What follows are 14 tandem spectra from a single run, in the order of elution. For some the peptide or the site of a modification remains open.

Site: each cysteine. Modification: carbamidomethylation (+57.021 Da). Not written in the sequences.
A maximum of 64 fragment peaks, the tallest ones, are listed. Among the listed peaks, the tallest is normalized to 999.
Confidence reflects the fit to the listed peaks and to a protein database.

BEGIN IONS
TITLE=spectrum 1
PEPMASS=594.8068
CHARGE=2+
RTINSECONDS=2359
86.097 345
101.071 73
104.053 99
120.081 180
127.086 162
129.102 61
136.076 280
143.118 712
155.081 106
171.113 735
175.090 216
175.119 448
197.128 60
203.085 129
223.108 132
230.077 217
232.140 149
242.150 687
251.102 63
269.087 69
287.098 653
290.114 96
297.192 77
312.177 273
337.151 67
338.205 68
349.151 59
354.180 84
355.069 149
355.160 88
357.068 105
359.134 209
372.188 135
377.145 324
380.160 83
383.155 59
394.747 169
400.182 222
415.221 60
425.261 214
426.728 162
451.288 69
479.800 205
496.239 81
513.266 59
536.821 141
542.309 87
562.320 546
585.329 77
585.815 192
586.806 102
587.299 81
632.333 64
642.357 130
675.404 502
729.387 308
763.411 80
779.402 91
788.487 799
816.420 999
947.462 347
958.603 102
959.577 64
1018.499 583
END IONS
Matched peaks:
86.097 immonium L/I
104.053 immonium M
143.118 a2
171.113 b2
175.119 y1
242.150 b3
290.114 internal AMS
642.357 y6
729.387 y7
816.420 y8
947.462 y9
1018.499 y10
Sequence: AVAMSSTD[Dehydrated]GLVR
Probability: 60%
Other candidates: AVAMSST[Dehydrated]DGLVR (25%); none of these (15%)
Same sequence; the site is what is uncertain.

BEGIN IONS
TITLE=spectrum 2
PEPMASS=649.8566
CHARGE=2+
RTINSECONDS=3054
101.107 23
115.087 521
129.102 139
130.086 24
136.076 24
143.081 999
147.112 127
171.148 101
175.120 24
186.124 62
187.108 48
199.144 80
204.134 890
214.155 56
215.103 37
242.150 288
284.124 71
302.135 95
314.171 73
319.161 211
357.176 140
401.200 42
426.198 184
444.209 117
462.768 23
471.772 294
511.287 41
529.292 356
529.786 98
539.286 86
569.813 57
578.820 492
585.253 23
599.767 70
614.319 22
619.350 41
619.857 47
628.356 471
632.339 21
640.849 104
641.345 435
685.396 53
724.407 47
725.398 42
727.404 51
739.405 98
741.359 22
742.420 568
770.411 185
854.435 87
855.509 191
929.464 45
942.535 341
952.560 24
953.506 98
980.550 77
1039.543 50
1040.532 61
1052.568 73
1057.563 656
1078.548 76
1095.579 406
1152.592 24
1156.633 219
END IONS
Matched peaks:
101.107 immonium K
115.087 a1
129.102 y1-H2O
130.086 y1-NH3
143.081 b1
147.112 y1
186.124 y2-H2O
187.108 y2-NH3
204.134 y2
214.155 a2
215.103 internal VD
242.150 b2
302.135 y3-NH3
319.161 y3
357.176 b3
426.198 b4-H2O
444.209 b4
462.768 y9-H2O(2+)
471.772 y9(2+)
511.287 y5-H2O
529.292 y5
539.286 b5-H2O
569.813 y11-H2O(2+)
578.820 y11(2+)
614.319 b6
640.849 p-H2O(2+)
641.345 p-NH3(2+)
685.396 y6
724.407 y7-H2O
725.398 y7-NH3
742.420 y7
770.411 b7
855.509 y8
942.535 y9
952.560 a9
980.550 b9
1039.543 y10-H2O
1040.532 y10-NH3
1057.563 y10
1078.548 b10-NH3
1095.579 b10
1152.592 b11
1156.633 y11
Sequence: [Carbamyl]-VVDSLGRPIDGK
Probability: 90%
Other candidates: none close
Cleavages seen: 10 of 11; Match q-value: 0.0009

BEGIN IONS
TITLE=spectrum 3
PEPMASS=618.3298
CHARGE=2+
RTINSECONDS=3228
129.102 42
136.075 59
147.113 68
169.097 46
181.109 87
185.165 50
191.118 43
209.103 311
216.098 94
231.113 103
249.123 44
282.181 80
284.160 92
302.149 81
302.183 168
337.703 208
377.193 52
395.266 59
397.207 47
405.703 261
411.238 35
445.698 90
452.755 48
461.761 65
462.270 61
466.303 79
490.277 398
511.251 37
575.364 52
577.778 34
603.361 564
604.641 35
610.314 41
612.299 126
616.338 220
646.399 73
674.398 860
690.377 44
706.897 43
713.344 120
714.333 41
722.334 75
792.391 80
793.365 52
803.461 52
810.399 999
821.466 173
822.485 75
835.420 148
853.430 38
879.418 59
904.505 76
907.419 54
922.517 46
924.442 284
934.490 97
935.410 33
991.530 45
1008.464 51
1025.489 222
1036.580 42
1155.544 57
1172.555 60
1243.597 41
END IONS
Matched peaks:
129.102 y1-H2O
136.075 immonium Y
147.113 y1
284.160 b3-H2O
722.334 y6
835.420 y7
934.490 y8
Sequence: STLVIYD[Dehydrated]DLSK
Probability: 15%
Other candidates: STLVIYDD[Dehydrated]LSK (15%); STLVIYDDLS[Dehydrated]K (5%); none of these (65%)
Same sequence; the site is what is uncertain.

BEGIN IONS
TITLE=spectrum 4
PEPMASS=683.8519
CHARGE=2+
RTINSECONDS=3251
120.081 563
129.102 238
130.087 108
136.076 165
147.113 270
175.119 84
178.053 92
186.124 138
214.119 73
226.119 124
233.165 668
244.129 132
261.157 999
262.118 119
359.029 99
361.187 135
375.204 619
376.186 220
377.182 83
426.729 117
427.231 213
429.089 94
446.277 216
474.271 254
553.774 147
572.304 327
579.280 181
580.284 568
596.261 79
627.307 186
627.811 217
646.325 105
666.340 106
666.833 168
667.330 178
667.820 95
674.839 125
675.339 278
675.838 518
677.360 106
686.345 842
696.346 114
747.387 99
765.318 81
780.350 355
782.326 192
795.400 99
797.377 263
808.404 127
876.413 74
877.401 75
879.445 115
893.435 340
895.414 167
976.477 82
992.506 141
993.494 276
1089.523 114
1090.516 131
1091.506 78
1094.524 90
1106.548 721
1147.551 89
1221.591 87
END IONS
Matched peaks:
120.081 immonium F
129.102 y1-H2O
130.087 y1-NH3
147.113 y1
186.124 internal NV-CO
214.119 internal NV
233.165 a2
244.129 y2-NH3
261.157 b2
262.118 internal FN
361.187 internal FNV
375.204 b3
376.186 y3
446.277 a4
474.271 b4
553.774 y10(2+)
572.304 y5
627.307 y11(2+)
627.811 y11(2+) iso1
675.339 p-NH3(2+)
780.350 y7
795.400 b7
876.413 y8-NH3
893.435 y8
992.506 y9
1089.523 b10-NH3
1106.548 b10
Sequence: IFNVLGEPVDNK with a sodium ion in place of a proton (+21.982 Da) (unlocalised)
Probability: 90%
Other candidates: none close

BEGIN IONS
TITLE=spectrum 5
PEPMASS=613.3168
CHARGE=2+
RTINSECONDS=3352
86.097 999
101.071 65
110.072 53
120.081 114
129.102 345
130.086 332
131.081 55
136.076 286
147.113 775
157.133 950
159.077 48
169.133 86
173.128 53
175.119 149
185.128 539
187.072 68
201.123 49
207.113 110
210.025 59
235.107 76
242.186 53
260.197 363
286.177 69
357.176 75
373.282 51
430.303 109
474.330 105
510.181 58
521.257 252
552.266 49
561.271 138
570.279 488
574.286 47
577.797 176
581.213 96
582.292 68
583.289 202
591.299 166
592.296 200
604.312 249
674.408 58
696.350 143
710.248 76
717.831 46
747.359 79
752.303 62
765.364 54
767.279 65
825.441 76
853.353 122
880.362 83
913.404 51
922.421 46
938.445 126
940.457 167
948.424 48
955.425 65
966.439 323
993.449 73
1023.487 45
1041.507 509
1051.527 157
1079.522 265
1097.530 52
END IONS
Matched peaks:
86.097 immonium L/I
129.102 y1-H2O
130.086 y1-NH3
147.113 y1
157.133 a2
185.128 b2
242.186 y2-H2O
260.197 y2
286.177 b3
373.282 y3
474.330 y4
521.257 y9(2+)
577.797 y10(2+)
604.312 p-H2O(2+)
674.408 y6
752.303 b7
853.353 b8
938.445 a9
940.457 y8
948.424 b9-H2O
966.439 b9
1023.487 y9-H2O
1041.507 y9
1051.527 a10
1079.522 b10
Sequence: ALTDEAETLLK with a sodium ion in place of a proton (+21.982 Da); the site is not settled
Probability: 90%
Other candidates: none close

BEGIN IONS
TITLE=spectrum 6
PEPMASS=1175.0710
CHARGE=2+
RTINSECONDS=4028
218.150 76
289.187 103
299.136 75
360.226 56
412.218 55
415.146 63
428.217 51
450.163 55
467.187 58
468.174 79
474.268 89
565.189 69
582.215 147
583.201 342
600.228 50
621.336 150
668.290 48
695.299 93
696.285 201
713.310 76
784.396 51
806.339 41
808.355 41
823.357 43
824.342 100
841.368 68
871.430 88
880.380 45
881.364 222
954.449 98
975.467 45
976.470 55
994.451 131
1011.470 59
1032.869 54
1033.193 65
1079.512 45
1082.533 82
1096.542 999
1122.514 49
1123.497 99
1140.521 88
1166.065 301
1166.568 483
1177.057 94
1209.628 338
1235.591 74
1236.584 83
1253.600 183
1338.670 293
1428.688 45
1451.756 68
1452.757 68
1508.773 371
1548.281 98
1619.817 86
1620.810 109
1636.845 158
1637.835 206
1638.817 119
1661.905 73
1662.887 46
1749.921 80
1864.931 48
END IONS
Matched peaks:
218.150 y2
289.187 y3
360.226 y4
415.146 internal PSN[Deamidated]D
428.217 internal QGLE
467.187 b5-H2O
468.174 b5-NH3
474.268 y5
582.215 b6-H2O
583.201 b6-NH3
600.228 b6
621.336 y6
695.299 b7-H2O
696.285 b7-NH3
713.310 b7
784.396 y7
823.357 b8-H2O
824.342 b8-NH3
841.368 b8
871.430 y8
880.380 b9-H2O
881.364 b9-NH3
994.451 b10-NH3
1011.470 b10
1079.512 y10-NH3
1082.533 y20(2+)
1096.542 y10
1122.514 b11-H2O
1123.497 b11-NH3
1140.521 b11
1166.065 p-H2O(2+)
1166.568 p-NH3(2+)
1209.628 y11
1235.591 b12-H2O
1236.584 b12-NH3
1253.600 b12
1338.670 y12
1451.756 y13
1452.757 y13 iso1
1508.773 y14
1619.817 y15-NH3
1620.810 y15-NH3 iso1
1636.845 y15
1637.835 y15 iso1
1749.921 y16
1864.931 y17
Sequence: QGPSN[Deamidated]DIQGLELPQSYFNAAAK
Probability: 95%
Other candidates: none close
Cleavages seen: 16 of 21

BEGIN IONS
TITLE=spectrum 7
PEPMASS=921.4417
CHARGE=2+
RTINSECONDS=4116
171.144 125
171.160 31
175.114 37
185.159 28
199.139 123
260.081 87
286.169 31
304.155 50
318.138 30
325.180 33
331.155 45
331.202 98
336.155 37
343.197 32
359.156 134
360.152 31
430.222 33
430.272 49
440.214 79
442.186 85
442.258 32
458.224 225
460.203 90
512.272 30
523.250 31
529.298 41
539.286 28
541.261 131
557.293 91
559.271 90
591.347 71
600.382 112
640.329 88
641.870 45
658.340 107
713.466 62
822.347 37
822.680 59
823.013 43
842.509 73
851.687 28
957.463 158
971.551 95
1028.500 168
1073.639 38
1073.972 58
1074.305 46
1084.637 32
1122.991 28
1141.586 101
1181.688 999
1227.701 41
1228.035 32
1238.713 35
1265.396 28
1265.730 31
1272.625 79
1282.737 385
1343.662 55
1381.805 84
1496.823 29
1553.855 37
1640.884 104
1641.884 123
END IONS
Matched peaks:
336.155 b3
957.463 y9
1028.500 y10
1141.586 y11
1272.625 y12
1343.662 y13
Sequence: YATYAMLAGDASILD[Dehydrated]ER
Probability: 15%
Other candidates: YATYAMLAGD[Dehydrated]ASILDER (15%); YATYAMLAGDAS[Dehydrated]ILDER (5%); none of these (65%)
Same sequence; the site is what is uncertain.

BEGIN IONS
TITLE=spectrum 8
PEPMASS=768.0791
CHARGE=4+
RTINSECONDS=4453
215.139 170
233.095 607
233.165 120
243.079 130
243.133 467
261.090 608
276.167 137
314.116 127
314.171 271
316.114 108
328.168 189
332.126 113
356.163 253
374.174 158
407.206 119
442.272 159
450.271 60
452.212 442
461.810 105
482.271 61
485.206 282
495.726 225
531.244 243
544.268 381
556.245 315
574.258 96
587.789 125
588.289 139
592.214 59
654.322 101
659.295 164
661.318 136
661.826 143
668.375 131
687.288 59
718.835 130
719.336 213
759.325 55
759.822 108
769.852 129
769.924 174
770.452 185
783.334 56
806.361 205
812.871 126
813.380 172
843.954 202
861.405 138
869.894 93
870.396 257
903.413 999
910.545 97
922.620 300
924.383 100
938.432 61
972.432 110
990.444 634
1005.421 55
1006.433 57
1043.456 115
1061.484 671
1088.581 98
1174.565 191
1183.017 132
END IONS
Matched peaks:
215.139 internal IE-CO
233.095 a2
243.079 b2-H2O
243.133 internal IE
261.090 b2
276.167 y2
314.116 internal EAM-H2O
314.171 internal IEA
332.126 internal EAM
356.163 b3-H2O
374.174 b3
407.206 y3
452.212 y7(2+)
485.206 b4-H2O
495.726 y8(2+)
531.244 y9(2+)
544.268 y4
556.245 b5-H2O
574.258 b5
587.789 y10(2+)
588.289 y10(2+) iso1
659.295 y5
661.318 y11(2+)
661.826 y11(2+) iso1
687.288 b6-H2O
718.835 y12(2+)
719.336 y12(2+) iso1
806.361 y6
812.871 y14(2+)
813.380 y14(2+) iso1
869.894 y15(2+)
903.413 y7
972.432 y8-H2O
990.444 y8
1043.456 y9-H2O
1061.484 y9
1174.565 y10
1183.017 y21(2+)
Sequence: EMIEAMAEDSSLNSTDFIASPFDHMTR with an aluminium ion in place of three protons (+23.958 Da) (unlocalised)
Probability: 90%
Other candidates: none close

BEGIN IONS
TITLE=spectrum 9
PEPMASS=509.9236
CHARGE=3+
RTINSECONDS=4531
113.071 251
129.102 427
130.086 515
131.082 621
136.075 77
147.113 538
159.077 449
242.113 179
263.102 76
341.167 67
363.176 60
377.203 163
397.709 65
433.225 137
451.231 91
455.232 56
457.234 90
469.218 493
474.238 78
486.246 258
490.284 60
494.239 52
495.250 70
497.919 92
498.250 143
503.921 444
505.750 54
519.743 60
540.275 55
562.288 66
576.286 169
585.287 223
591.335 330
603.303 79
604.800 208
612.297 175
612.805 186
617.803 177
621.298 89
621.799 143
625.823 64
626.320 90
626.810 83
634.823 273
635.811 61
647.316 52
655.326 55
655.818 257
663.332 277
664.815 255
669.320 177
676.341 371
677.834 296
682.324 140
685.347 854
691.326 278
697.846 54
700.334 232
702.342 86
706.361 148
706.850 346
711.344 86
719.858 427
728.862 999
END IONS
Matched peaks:
129.102 y1-H2O
130.086 y1-NH3
131.082 a2
147.113 y1
159.077 b2
242.113 b3-H2O
377.203 y3
457.234 y12(3+)
486.246 y13(3+)
490.284 y4
503.921 p-H2O(3+)
540.275 b6-H2O
576.286 y10-H2O(2+)
585.287 y10(2+)
591.335 y5
625.823 y11-H2O(2+)
626.320 y11-NH3(2+)
634.823 y11(2+)
676.341 y12-H2O(2+)
685.347 y12(2+)
719.858 y13-H2O(2+)
728.862 y13(2+)
Sequence: ASTVAQIIDTLTEK, carrying a calcium ion in place of two protons (+37.947 Da) at an undetermined site
Probability: 90%
Other candidates: none close

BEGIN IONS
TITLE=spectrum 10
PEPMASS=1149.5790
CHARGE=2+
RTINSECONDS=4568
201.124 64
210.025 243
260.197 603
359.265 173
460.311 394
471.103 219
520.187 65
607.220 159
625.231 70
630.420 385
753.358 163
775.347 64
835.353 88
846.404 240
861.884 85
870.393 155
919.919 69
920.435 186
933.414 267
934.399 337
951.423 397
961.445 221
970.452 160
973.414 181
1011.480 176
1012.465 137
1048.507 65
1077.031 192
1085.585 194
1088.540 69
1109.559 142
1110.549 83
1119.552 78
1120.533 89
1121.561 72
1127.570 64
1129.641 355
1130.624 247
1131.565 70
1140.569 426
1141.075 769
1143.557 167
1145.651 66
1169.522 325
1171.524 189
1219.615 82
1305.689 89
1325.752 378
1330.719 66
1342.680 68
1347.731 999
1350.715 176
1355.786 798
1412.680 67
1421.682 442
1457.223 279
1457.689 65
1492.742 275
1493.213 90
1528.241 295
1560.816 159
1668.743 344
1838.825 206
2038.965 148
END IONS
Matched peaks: nothing assigned
Sequence: no peptide assigned

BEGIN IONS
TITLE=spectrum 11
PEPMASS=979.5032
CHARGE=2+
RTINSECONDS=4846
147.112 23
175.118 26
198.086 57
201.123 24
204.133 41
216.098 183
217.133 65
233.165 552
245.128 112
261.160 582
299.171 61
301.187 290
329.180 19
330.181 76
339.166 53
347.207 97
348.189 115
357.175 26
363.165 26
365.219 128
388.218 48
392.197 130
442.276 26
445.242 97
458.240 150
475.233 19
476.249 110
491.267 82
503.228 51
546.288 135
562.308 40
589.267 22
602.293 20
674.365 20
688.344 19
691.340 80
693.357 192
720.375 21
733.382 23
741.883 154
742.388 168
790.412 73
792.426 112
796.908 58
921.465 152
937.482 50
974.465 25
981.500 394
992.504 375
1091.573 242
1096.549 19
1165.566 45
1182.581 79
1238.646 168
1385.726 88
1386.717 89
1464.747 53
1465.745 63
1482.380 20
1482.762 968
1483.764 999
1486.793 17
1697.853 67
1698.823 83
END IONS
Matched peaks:
147.112 y1
198.086 internal SQ-H2O
201.123 internal LS
204.133 y2
216.098 internal SQ
217.133 internal PF-CO
233.165 a2
245.128 internal PF
261.160 b2
299.171 y3-H2O
329.180 internal LSQ
330.181 b3-H2O
348.189 b3
388.218 y4
392.197 internal PFF
445.242 y5
458.240 b4-H2O
476.249 b4
491.267 internal PFFV
546.288 y6
691.340 internal PFFVAE
693.357 y7
720.375 b6
741.883 y14(2+)
742.388 y14(2+) iso1
792.426 y8
796.908 y15-H2O(2+)
921.465 y9
992.504 y10
1091.573 y11
1238.646 y12
1385.726 y13
1464.747 y14-H2O
1465.745 y14-NH3
1482.762 y14
1483.764 y14 iso1
1697.853 y16
Sequence: FLSQPFFVAEVFTGAP[Oxidation]GK
Probability: 60%
Other candidates: none of these (40%)

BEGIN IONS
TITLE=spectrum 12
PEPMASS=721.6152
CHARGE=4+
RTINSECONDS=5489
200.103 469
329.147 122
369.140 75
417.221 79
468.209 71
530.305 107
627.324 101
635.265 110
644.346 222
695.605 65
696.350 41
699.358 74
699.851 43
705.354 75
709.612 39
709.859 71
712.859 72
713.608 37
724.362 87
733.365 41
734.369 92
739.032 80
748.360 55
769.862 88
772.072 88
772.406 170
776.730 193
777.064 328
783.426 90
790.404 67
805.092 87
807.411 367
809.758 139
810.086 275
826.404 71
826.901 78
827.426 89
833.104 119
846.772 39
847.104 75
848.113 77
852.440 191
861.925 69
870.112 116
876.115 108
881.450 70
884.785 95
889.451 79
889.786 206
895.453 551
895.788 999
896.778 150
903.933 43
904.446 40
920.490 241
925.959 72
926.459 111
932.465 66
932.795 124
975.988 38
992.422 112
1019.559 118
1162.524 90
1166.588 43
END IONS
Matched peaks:
200.103 b2
329.147 b3
417.221 y3
530.305 y4
627.324 y5-NH3
644.346 y5
739.032 y19(3+)
769.862 y13-NH3(2+)
776.730 y20(3+)
777.064 y20(3+) iso1
807.411 y6
809.758 y21(3+)
810.086 y21(3+) iso1
852.440 y22(3+)
895.453 y23(3+)
895.788 y23(3+) iso1
920.490 y7
1019.559 y8
Sequence: AQEQVLSTRPFADALAQVLYNLQNR and a calcium ion in place of two protons (+37.947 Da), position not fixed by the fragments
Probability: 40%
Other candidates: none of these (60%)

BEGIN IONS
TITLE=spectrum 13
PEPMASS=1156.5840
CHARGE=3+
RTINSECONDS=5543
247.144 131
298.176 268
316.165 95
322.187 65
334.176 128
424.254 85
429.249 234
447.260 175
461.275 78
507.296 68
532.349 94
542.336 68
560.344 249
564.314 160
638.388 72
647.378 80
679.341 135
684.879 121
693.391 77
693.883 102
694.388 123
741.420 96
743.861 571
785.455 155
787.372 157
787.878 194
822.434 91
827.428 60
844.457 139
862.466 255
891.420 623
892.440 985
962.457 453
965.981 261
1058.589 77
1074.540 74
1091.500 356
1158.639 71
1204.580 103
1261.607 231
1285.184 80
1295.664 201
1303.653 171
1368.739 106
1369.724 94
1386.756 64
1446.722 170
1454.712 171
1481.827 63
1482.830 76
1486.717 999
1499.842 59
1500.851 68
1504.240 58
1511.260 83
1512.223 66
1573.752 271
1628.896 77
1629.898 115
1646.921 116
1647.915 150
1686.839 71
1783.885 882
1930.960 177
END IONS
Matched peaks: nothing assigned
Sequence: no peptide assigned

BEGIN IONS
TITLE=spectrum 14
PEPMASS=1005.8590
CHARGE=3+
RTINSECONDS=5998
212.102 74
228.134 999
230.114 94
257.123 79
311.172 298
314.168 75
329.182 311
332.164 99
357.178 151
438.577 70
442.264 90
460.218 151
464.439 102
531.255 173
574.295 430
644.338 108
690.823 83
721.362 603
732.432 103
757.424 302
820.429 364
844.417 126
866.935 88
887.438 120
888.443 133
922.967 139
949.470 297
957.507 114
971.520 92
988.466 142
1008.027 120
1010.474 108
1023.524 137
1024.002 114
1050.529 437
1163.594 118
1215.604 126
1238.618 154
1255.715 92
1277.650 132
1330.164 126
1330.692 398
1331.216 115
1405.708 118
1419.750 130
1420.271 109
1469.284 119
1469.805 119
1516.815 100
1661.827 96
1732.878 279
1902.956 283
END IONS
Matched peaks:
228.134 b2
257.123 internal QQ
329.182 a3
332.164 internal PYA
357.178 b3
460.218 internal PYAQ
531.255 internal PYAQA
574.295 y5
644.338 internal PYAQAL
721.362 y6
820.429 y7
866.935 y15(2+)
887.438 b8
888.443 b8 iso1
949.470 y8
1050.529 y9
1163.594 y10
1277.650 y11
1405.708 y12
1661.827 y14
1732.878 y15
1902.956 y17
Sequence: [Carbamyl]-IAEPYAQALIGLAQQQNLTEVFGDNLR
Probability: 55%
Other candidates: none of these (45%)

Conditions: The sample under study is from Synechocystis sp. PCC 6803 substr. GT-S. Recorded for this sample: treatment: BS3 chemical cross-linking. Proteins were cut into peptides with trypsin. The instrument used was Q Exactive HF.